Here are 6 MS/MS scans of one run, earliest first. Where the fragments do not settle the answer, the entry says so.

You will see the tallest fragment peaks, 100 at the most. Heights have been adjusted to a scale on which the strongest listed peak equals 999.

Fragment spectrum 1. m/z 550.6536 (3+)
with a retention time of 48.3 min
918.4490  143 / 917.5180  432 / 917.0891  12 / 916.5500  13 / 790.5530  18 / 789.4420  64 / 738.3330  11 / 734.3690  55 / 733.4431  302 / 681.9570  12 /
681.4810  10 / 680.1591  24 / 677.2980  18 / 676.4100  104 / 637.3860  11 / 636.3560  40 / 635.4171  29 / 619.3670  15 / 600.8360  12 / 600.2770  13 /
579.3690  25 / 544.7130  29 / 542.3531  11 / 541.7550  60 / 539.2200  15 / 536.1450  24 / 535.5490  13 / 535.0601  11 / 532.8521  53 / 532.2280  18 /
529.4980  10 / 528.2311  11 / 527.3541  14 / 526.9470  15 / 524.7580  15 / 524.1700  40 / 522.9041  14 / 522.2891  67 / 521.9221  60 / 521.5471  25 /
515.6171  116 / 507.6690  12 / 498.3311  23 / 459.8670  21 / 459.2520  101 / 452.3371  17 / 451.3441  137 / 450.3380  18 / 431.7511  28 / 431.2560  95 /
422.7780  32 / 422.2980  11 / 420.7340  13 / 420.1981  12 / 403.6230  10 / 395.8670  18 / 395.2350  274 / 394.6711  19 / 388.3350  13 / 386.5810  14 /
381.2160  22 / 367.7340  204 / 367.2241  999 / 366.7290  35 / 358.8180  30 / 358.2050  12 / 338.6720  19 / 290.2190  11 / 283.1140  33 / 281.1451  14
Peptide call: [TMTpro]-ADQGLQPGQK[TMTpro], 85%
Formula: C59[13C]14H122N16[15N]4O22
Theoretical neutral mass: 1648.9394 Da
Error: -0.2 ppm
Matched intensity: 46%
Backbone bonds with an ion: 3 of 9
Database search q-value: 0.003
Protein's organism: Streptomyces formicae
Ions assigned: 579.37: y2 +QK[TMTpro]; 733.44: y4 +PG; 367.22: y4^2; 431.26: y5^2 +Q; 789.44: b5; 917.52: b6 +Q; 619.37: y3-NH3; 431.75: y5^2 isotope

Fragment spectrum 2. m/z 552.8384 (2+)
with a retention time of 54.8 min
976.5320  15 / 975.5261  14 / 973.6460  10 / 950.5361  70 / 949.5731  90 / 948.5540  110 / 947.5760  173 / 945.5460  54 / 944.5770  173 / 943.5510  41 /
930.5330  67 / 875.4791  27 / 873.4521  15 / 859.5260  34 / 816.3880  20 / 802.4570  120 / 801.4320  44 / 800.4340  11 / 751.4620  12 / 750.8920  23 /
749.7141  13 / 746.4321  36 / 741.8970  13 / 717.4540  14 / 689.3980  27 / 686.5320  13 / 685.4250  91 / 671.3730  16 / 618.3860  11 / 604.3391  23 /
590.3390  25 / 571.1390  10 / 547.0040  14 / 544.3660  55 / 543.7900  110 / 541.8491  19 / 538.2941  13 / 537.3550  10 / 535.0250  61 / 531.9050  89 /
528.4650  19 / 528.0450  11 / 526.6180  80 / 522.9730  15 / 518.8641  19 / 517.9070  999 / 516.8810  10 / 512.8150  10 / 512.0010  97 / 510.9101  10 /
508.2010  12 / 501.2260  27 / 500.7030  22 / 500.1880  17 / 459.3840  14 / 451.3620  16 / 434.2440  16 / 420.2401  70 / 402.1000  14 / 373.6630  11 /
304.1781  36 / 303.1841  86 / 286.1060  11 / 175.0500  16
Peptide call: [TMTpro]-DAVVGIAR, 90%
Formula: C42[13C]7H86N12[15N]2O14
Theoretical neutral mass: 1103.6623 Da
Error: -0.1 ppm
Matched intensity: 11%
Backbone bonds with an ion: 6 of 7
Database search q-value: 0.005
Protein's organism: Streptomyces formicae
Ions assigned: 685.43: y7; 420.24: b1 +[TMTpro]-D; 590.34: b3 +AV; 689.40: b4 +V; 746.43: b5 +G; 859.53: b6 +I; 930.53: b7 +A; 671.37: b4-H2O

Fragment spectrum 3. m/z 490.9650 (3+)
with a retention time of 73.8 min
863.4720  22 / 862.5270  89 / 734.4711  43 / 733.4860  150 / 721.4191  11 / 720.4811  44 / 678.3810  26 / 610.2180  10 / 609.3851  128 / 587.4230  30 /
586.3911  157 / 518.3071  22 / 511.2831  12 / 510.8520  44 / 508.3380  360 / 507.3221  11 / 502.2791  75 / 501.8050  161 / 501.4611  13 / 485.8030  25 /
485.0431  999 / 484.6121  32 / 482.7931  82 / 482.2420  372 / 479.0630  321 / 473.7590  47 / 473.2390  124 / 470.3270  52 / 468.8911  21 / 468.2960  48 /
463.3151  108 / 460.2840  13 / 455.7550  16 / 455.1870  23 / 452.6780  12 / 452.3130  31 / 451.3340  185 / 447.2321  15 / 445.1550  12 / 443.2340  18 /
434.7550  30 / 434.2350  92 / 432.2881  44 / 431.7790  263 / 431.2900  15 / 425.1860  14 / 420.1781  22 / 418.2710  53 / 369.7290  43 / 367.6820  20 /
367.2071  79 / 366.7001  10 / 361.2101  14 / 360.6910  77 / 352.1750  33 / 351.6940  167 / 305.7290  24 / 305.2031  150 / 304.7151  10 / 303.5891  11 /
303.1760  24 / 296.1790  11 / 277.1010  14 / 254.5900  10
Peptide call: [TMTpro]-LPAFETGK[TMTpro], 99%
Formula: C56[13C]14H113N11[15N]4O18
Theoretical neutral mass: 1469.8739 Da
Error: -0.5 ppm
Matched intensity: 28%
Backbone bonds with an ion: 5 of 7
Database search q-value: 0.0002
Protein's organism: Streptomyces formicae
Ions assigned: 451.33: y1 +K[TMTpro]; 508.34: y2 +G; 609.39: y3 +T; 305.20: y3^2; 369.73: y4^2 +E; 586.39: b3 +[TMTpro]-LPA; 733.49: b4 +F; 862.53: b5 +E; 721.42: y4-NH3; 361.21: y4-NH3^2; 434.24: y5-H2O^2; 434.76: y5-NH3^2; 518.31: y7-H2O^2

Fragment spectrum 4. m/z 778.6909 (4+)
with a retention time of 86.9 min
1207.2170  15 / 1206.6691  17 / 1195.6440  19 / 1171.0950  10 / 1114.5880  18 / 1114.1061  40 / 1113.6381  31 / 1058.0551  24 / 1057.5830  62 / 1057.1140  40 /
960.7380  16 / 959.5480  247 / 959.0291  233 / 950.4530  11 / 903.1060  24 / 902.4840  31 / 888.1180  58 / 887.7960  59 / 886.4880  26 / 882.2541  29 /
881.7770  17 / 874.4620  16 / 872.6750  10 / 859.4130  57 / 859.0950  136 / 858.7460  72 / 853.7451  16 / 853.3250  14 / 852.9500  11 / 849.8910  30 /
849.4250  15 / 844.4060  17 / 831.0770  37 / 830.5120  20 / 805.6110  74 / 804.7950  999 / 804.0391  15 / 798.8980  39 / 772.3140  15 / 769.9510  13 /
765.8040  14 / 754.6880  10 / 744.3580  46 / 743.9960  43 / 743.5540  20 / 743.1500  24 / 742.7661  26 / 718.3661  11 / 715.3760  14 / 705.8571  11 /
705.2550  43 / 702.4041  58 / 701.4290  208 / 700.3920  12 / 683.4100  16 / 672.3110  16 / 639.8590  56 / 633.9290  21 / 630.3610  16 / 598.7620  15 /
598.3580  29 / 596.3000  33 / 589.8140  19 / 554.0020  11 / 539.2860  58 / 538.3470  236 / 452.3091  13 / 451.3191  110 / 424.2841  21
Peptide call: [TMTpro]-FDITTDK[TMTpro]TESGLPVLNAYSK[TMTpro], 90%
Formula: C122[13C]21H230N26[15N]6O43
Theoretical neutral mass: 3110.7321 Da
Error: +0.8 ppm
Matched intensity: 26%
Backbone bonds with an ion: 8 of 19
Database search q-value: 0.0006
Protein's organism: Streptomyces formicae
Ions assigned: 451.32: y1 +K[TMTpro]; 538.35: y2 +S; 701.43: y3 +Y; 886.49: y5 +NA; 598.36: y8^2 +PVL; 683.41: y10^2 +GL; 902.48: b11^2; 959.03: b12^2 +L; 1057.11: b14^2 +PV; 1113.64: b15^2 +L; 424.28: a1

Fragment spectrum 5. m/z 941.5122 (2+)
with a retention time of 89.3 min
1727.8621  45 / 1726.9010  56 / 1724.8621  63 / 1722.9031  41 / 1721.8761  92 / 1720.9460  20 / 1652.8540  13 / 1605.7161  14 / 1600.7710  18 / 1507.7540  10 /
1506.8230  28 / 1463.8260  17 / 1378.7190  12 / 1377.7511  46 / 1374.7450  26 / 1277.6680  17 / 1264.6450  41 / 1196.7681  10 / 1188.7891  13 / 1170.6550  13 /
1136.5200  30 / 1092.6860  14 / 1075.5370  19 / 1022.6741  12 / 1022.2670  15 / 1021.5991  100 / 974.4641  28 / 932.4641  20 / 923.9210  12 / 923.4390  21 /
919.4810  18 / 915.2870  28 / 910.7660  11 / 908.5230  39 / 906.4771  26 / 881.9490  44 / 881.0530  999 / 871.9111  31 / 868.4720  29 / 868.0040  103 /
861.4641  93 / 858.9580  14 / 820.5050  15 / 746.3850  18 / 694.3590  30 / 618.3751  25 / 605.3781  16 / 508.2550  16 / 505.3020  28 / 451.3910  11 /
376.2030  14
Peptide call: [TMTpro]-AELQDITLGEFVSR, 90%
Formula: C77[13C]7H137N19[15N]2O27
Theoretical neutral mass: 1881.0168 Da
Error: -3.7 ppm
Matched intensity: 19%
Backbone bonds with an ion: 7 of 13
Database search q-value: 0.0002
Protein's organism: Streptomyces formicae
Ions assigned: 694.36: y6; 908.52: y8 +TL; 1021.60: y9 +I; 1264.65: y11 +QD; 1377.75: y12 +L; 1506.82: y13 +E; 505.30: b2 +[TMTpro]-AE; 618.38: b3 +L; 861.46: b5 +QD; 1374.75: b10; 1170.66: b8-H2O

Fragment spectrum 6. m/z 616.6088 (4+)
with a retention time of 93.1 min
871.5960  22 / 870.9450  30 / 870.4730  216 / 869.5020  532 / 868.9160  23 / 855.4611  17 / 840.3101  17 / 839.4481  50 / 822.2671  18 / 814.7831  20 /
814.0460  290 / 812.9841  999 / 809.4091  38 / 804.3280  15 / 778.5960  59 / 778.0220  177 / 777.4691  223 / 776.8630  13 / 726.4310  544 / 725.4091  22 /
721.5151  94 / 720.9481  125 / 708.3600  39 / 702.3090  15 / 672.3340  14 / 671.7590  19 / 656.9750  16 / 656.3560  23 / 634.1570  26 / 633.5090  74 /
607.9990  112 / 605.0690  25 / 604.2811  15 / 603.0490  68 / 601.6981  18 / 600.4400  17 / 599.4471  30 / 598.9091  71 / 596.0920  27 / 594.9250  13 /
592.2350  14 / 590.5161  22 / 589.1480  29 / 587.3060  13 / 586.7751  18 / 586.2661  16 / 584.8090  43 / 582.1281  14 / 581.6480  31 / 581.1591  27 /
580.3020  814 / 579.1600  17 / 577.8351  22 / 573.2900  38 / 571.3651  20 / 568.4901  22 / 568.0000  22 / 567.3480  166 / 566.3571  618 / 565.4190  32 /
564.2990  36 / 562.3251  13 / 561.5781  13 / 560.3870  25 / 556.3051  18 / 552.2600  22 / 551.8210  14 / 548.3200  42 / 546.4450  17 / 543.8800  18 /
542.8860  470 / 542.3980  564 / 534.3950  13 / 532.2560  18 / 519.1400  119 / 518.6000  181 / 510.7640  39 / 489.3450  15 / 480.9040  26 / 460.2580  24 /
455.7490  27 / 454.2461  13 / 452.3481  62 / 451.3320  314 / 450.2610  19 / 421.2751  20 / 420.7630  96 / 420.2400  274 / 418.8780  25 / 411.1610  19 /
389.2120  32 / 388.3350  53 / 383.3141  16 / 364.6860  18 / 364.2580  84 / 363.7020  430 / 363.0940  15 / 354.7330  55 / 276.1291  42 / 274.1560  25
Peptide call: [TMTpro]-TVLVVTHSVAELAIC[Carbamidomethyl]DK[TMTpro], 75% / [TMTpro]-TVLVVTHSVAELALC[Carbamidomethyl]DK[TMTpro], 15%
Ions assigned for the leading candidate: 451.33: y1 +K[TMTpro]; 566.36: y2 +D; 363.70: y3^2 +C[Carbamidomethyl]; 839.45: y4 +I; 420.24: y4^2; 455.75: y5^2 +A; 571.37: b8^2; 720.95: b11^2 +VAE; 777.47: b12^2 +L; 812.98: b13^2 +A; 869.50: b14^2 +I; 548.32: y2-H2O; 708.36: y3-H2O; 562.33: b8-H2O^2

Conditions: The sample derives from Streptomyces formicae. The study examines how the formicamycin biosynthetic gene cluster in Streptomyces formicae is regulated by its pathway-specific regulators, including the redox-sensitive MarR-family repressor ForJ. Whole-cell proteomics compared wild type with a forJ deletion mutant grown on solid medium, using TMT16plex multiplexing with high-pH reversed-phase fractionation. The sample: material: whole-cell biomass; medium: SFM agar; time: 5 days growth. enzyme=trypsin. MS instrument: Orbitrap Eclipse | fragmentation: CID.